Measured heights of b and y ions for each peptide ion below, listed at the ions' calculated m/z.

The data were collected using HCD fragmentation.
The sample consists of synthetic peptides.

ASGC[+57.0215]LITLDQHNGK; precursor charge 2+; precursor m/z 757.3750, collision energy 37
  mz[147.1128] = 5 "y1"
  mz[159.0764] = 24 "b2"
  mz[204.1343] = 14 "y2"
  mz[216.0979] = 4 "b3"
  mz[318.1772] = 38 "y3"
  mz[376.1285] = 37 "b4"
  mz[455.2361] = 64 "y4"
  mz[456.7303] = 3 "y8^2+"
  mz[489.2126] = 20 "b5"
  mz[583.2947] = 31 "y5"
  mz[602.2966] = 5 "b6"
  mz[698.3217] = 44 "y6"
  mz[703.3444] = 3 "b7"
  mz[811.4057] = 30 "y7"
  mz[912.4534] = 100 "y8"
  mz[1025.5375] = 52 "y9"
  mz[1138.6215] = 19 "y10"
  mz[1355.6736] = 3 "y12"

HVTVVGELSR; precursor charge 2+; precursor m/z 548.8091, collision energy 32
  mz[175.1190] = 4 "y1"
  mz[237.1346] = 63 "b2"
  mz[338.1823] = 5 "b3"
  mz[375.2350] = 3 "y3"
  mz[437.2507] = 3 "b4"
  mz[536.3191] = 2 "b5"
  mz[561.2991] = 11 "y5"
  mz[660.3675] = 12 "y6"
  mz[759.4359] = 12 "y7"
  mz[860.4836] = 100 "y8"
  mz[959.5520] = 21 "y9"

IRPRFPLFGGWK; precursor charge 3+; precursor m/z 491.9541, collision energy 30
  mz[147.1128] = 44 "y1"
  mz[262.1768] = 11 "b4^2+"
  mz[270.1924] = 8 "b2"
  mz[297.6554] = 1 "y5^2+"
  mz[333.1921] = 6 "y2"
  mz[335.7110] = 4 "b5^2+"
  mz[390.2136] = 2 "y3"
  mz[402.7238] = 4 "y7^2+"
  mz[440.7794] = 4 "b7^2+"
  mz[447.2350] = 7 "y4"
  mz[514.3137] = 5 "b8^2+"
  mz[523.3463] = 1 "b4"
  mz[542.8243] = 8 "b9^2+"
  mz[571.3351] = 100 "b10^2+"
  mz[594.3035] = 12 "y5"
  mz[602.8349] = 27 "y10^2+"
  mz[664.3748] = 92 "b11^2+"
  mz[707.3875] = 3 "y6"
  mz[804.4403] = 5 "y7"
  mz[951.5087] = 2 "y8"
  mz[1141.6630] = 4 "b10"

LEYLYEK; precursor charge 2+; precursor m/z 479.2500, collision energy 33
  mz[147.1128] = 21 "y1"
  mz[243.1339] = 56 "b2"
  mz[276.1554] = 33 "y2"
  mz[406.1973] = 26 "b3"
  mz[439.2187] = 75 "y3"
  mz[552.3028] = 31 "y4"
  mz[715.3661] = 100 "y5"
  mz[844.4087] = 55 "y6"

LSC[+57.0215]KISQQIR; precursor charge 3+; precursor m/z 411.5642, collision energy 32
  mz[175.1190] = 18 "y1"
  mz[201.1234] = 6 "b2"
  mz[288.2030] = 8 "y2"
  mz[416.2616] = 13 "y3"
  mz[436.7693] = 20 "y7^2+"
  mz[489.2490] = 16 "b4"
  mz[516.7845] = 17 "y8^2+"
  mz[544.3202] = 14 "y4"
  mz[560.3006] = 30 "y9^2+"
  mz[631.3522] = 100 "y5"
  mz[744.4363] = 91 "y6"
  mz[872.5312] = 32 "y7"

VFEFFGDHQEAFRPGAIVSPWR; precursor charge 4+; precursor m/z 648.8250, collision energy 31
  mz[175.1190] = 12 "y1"
  mz[247.1441] = 33 "b2"
  mz[376.1867] = 8 "b3"
  mz[458.2510] = 4 "y3"
  mz[491.7771] = 3 "y9^2+"
  mz[545.2831] = 6 "y4"
  mz[569.8276] = 4 "y10^2+"
  mz[584.3094] = 17 "y15^3+"
  mz[622.6517] = 6 "y16^3+"
  mz[641.6589] = 26 "y17^3+"
  mz[643.3618] = 6 "y11^2+"
  mz[644.3515] = 6 "y5"
  mz[678.8804] = 15 "y12^2+"
  mz[690.6816] = 58 "y18^3+"
  mz[739.7045] = 74 "y19^3+"
  mz[743.4017] = 29 "y13^2+"
  mz[757.4355] = 3 "y6"
  mz[782.7187] = 100 "y20^3+"
  mz[807.4310] = 27 "y14^2+"
  mz[831.7415] = 56 "y21^3+"
  mz[875.9604] = 27 "y15^2+"
  mz[885.4941] = 4 "y8"
  mz[933.4739] = 5 "y16^2+"
  mz[961.9846] = 40 "y17^2+"
  mz[982.5469] = 12 "y9"
  mz[1035.5188] = 21 "y18^2+"
  mz[1109.0531] = 6 "y19^2+"

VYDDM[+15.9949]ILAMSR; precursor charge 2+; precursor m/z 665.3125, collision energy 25
  mz[175.1190] = 4 "y1"
  mz[262.1510] = 19 "y2"
  mz[263.1390] = 31 "b2"
  mz[378.1660] = 12 "b3"
  mz[393.1915] = 20 "y3"
  mz[419.2197] = 2 "y7^2+"
  mz[464.2286] = 42 "y4"
  mz[476.7332] = 2 "y8^2+"
  mz[493.1929] = 6 "b4"
  mz[534.2466] = 4 "y9^2+"
  mz[577.3126] = 46 "y5"
  mz[615.7783] = 32 "y10^2+"
  mz[640.2283] = 9 "b5"
  mz[690.3967] = 20 "y6"
  mz[753.3124] = 11 "b6"
  mz[837.4321] = 13 "y7"
  mz[866.3964] = 6 "b7"
  mz[937.4335] = 5 "b8"
  mz[952.4590] = 24 "y8"
  mz[1067.4860] = 100 "y9"
  mz[1068.4740] = 28 "b9"
  mz[1230.5493] = 12 "y10"

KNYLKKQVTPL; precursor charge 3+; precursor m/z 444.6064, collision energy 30
  mz[132.1019] = 3 "y1"
  mz[136.0744] = 3 "imm(Y)"
  mz[229.1547] = 100 "y2"
  mz[243.1452] = 2 "b2"
  mz[330.2024] = 5 "y3"
  mz[406.2085] = 5 "b3"
  mz[429.2708] = 4 "y4"
  mz[452.2742] = 3 "b7^2+"
  mz[501.8084] = 6 "b8^2+"
  mz[519.2925] = 5 "b4"
  mz[552.3322] = 35 "b9^2+"
  mz[600.8586] = 3 "b10^2+"
  mz[647.3875] = 3 "b5"
  mz[903.5411] = 2 "b7"

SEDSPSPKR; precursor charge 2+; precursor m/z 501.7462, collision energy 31
  mz[175.1190] = 17 "y1"
  mz[217.0819] = 54 "b2"
  mz[292.6794] = 11 "y5^2+"
  mz[332.1089] = 34 "b3"
  mz[336.1954] = 24 "y6^2+"
  mz[393.7089] = 21 "y7^2+"
  mz[400.2667] = 10 "y3"
  mz[419.1409] = 13 "b4"
  mz[458.2302] = 11 "y8^2+"
  mz[487.2987] = 11 "y4"
  mz[584.3515] = 100 "y5"
  mz[671.3835] = 44 "y6"
  mz[786.4105] = 85 "y7"

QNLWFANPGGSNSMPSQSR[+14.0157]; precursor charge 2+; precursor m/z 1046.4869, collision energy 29
  mz[243.1088] = 9 "b2"
  mz[276.1666] = 2 "y2"
  mz[356.1928] = 18 "b3"
  mz[542.2722] = 10 "b4"
  mz[588.3100] = 28 "y5"
  mz[609.7802] = 7 "y12^2+"
  mz[666.8017] = 3 "y13^2+"
  mz[689.3406] = 7 "b5"
  mz[719.3505] = 2 "y6"
  mz[760.3777] = 4 "b6"
  mz[806.3825] = 3 "y7"
  mz[874.4206] = 8 "b7"
  mz[920.4254] = 4 "y8"
  mz[1007.4575] = 3 "y9"
  mz[1064.4789] = 7 "y10"
  mz[1121.5004] = 10 "y11"
  mz[1218.5531] = 100 "y12"
  mz[1332.5961] = 29 "y13"
  mz[1403.6332] = 21 "y14"
  mz[1550.7017] = 15 "y15"
  mz[1736.7809] = 7 "y16"

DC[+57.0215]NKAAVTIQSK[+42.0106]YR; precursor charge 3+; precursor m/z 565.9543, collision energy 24
  mz[175.1190] = 3 "y1"
  mz[276.0649] = 3 "b2"
  mz[298.1635] = 4 "y4^2+"
  mz[338.1823] = 13 "y2"
  mz[362.1928] = 12 "y5^2+"
  mz[380.1763] = 2 "b7^2+"
  mz[418.7349] = 12 "y6^2+"
  mz[430.7002] = 21 "b8^2+"
  mz[469.2587] = 5 "y7^2+"
  mz[487.2422] = 3 "b9^2+"
  mz[508.2878] = 14 "y3"
  mz[551.2715] = 3 "b10^2+"
  mz[589.2399] = 2 "b5"
  mz[595.3198] = 70 "y4"
  mz[660.2770] = 17 "b6"
  mz[710.8990] = 3 "y12^2+"
  mz[723.3784] = 100 "y5"
  mz[759.3454] = 30 "b7"
  mz[836.4625] = 18 "y6"
  mz[860.3931] = 41 "b8"
  mz[937.5101] = 9 "y7"
  mz[973.4772] = 12 "b9"

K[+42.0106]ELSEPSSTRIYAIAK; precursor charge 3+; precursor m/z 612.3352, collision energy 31
  mz[147.1128] = 13 "y1"
  mz[218.1499] = 20 "y2"
  mz[300.1554] = 40 "b2"
  mz[331.2340] = 3 "y3"
  mz[402.2711] = 1 "y4"
  mz[413.2395] = 12 "b3"
  mz[500.2715] = 1 "b4"
  mz[565.3344] = 1 "y5"
  mz[603.8457] = 57 "y11^2+"
  mz[629.3141] = 1 "b5"
  mz[635.8355] = 1 "b11^2+"
  mz[668.3670] = 12 "y12^2+"
  mz[711.8830] = 63 "y13^2+"
  mz[717.3672] = 1 "b12^2+"
  mz[752.8857] = 3 "b13^2+"
  mz[768.4250] = 100 "y14^2+"
  mz[832.9464] = 31 "y15^2+"
  mz[1109.6313] = 1 "y10"
  mz[1206.6841] = 18 "y11"

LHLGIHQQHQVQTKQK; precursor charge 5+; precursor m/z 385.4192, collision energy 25
  mz[147.1128] = 14 "y1"
  mz[251.1503] = 100 "b2"
  mz[252.6606] = 6 "y4^2+"
  mz[275.1714] = 12 "y2"
  mz[316.6899] = 4 "y5^2+"
  mz[332.8577] = 8 "y8^3+"
  mz[336.2030] = 10 "b6^2+"
  mz[355.5298] = 16 "b9^3+"
  mz[364.2343] = 16 "b3"
  mz[366.2242] = 22 "y6^2+"
  mz[398.2160] = 20 "b10^3+"
  mz[400.2323] = 6 "b7^2+"
  mz[403.2664] = 8 "y3"
  mz[418.2301] = 10 "y10^3+"
  mz[421.2558] = 67 "b4"
  mz[430.2534] = 27 "y7^2+"
  mz[431.2388] = 10 "b11^3+"
  mz[463.9164] = 67 "y11^3+"
  mz[464.2616] = 49 "b8^2+"
  mz[473.9250] = 8 "b12^3+"
  mz[498.7829] = 18 "y8^2+"
  mz[501.6111] = 10 "y12^3+"
  mz[504.3140] = 31 "y4"
  mz[520.6182] = 75 "y13^3+"
  mz[532.7911] = 16 "b9^2+"
  mz[534.3398] = 12 "b5"
  mz[550.3058] = 4 "b14^3+"
  mz[558.3129] = 20 "y14^3+"
  mz[562.8122] = 2 "y9^2+"
  mz[596.8203] = 14 "b10^2+"
  mz[626.8415] = 10 "y10^2+"
  mz[632.3726] = 33 "y5"
  mz[646.3546] = 8 "b11^2+"
  mz[671.3987] = 4 "b6"
  mz[695.3709] = 10 "y11^2+"
  mz[710.3839] = 2 "b12^2+"
  mz[731.4410] = 16 "y6"
  mz[859.4996] = 2 "y7"
  mz[927.5159] = 4 "b8"

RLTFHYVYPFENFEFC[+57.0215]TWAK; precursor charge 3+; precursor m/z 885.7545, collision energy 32
  mz[147.1128] = 5 "y1"
  mz[218.1499] = 7 "y2"
  mz[328.1874] = 53 "b5^2+"
  mz[404.2292] = 7 "y3"
  mz[409.7190] = 100 "b6^2+"
  mz[459.2532] = 73 "b7^2+"
  mz[505.2769] = 6 "y4"
  mz[518.3085] = 14 "b4"
  mz[540.7849] = 27 "b8^2+"
  mz[589.3113] = 6 "b9^2+"
  mz[655.3674] = 44 "b5"
  mz[662.8455] = 4 "b10^2+"
  mz[665.3076] = 10 "y5"
  mz[727.3668] = 8 "b11^2+"
  mz[784.3882] = 9 "b12^2+"
  mz[788.3505] = 19 "y12^2+"
  mz[812.3760] = 18 "y6"
  mz[818.4308] = 12 "b6"
  mz[857.9225] = 2 "b13^2+"
  mz[869.8821] = 12 "y13^2+"
  mz[917.4992] = 32 "b7"
  mz[922.4437] = 5 "b14^2+"
  mz[941.4186] = 18 "y7"
  mz[1080.5625] = 52 "b8"
  mz[1088.4869] = 11 "y8"
  mz[1202.5299] = 15 "y9"
  mz[1331.5725] = 10 "y10"
  mz[1478.6409] = 5 "y11"
  mz[1575.6937] = 16 "y12"